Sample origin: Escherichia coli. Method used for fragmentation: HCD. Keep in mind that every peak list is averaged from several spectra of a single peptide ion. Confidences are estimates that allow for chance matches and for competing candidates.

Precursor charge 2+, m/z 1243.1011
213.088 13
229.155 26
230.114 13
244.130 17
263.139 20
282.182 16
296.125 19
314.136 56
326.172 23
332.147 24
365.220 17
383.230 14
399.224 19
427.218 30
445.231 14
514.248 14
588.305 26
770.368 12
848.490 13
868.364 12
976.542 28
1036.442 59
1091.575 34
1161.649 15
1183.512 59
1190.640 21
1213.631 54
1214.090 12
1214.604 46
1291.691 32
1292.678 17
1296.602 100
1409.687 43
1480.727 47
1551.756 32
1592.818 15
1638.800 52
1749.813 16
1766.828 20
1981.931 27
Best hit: ETTISQQSAAILFC[+57.0215]VEGDATLCK [0.60]; or other [0.40]
What each peak is: 770.368 y(14)++ | 332.147 b(3) | 445.231 b(4) | 1592.818 y(15)-H2O | 213.088 b(2)-H2O | 314.136 b(3)-H2O | 427.218 b(4)-H2O | 514.248 b(5)-H2O